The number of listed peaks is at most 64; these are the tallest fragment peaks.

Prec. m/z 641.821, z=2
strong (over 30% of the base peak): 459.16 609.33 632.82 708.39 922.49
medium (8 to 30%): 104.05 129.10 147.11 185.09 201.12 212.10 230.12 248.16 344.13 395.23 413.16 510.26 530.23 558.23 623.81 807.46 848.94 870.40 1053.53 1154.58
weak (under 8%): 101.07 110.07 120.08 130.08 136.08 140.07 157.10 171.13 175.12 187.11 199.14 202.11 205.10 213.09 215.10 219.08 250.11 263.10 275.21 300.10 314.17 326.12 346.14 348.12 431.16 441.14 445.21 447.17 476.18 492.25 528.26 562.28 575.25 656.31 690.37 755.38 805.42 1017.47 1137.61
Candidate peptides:
1) QTMDVVVDFTK - very high
PTMs: none | Elemental formula: C56H91N13O19S | Matched intensity: 72% | Bond coverage: 9 of 10 | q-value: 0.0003 | From protein: HTH_48 domain-containing protein (HPBE_LOCUS20256, A0A3P8F4J5) | Organism: Heligmosomoides polygyrus
Identified fragments: 632.82 is prec-H2O++, 708.39 is y6, 459.16 is b4-NH3, 609.33 is y5, 922.49 is y8, 1053.53 is y9, 510.26 is y4, 807.46 is y7, 395.23 is y3, 212.10 is b2-H2O, 104.05 is immonium M, 558.23 is b5-NH3, 147.11 is y1, 870.40 is b8-H2O, 344.13 is b3-NH3, 1154.58 is y10, 120.08 is immonium F, 656.31 is b6-H2O, 314.17 is int(DVV), 213.09 is b2-NH3, 101.07 is a1, 187.11 is int(DV-CO), 346.14 is int(MDV), 755.38 is b7-H2O, 445.21 is int(MDVV), 215.10 is int(DV), 1017.47 is b9-H2O, 476.18 is b4, 199.14 is int(VV), 348.12 is int(TMD), 575.25 is b5, 492.25 is y4-H2O, 263.10 is int(DF)

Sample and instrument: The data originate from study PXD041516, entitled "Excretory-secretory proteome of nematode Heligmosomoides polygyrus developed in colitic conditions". The sample was prepared from Heligmosomoides polygyrus bakeri. The study compares the excretory-secretory proteins of Heligmosomoides polygyrus bakeri fourth-stage larvae, males and females, that developed in mice with dextran sulphate sodium-induced colitis or in untreated control mice. Larvae were collected six days after infection, cultured by sex, and their secreted proteins identified by LC-MS/MS. Sample details: material: excretory-secretory products; time: L4 stage (6 days post infection). Digestion: trypsin. What were the spectra measured on? LTQ Orbitrap Elite.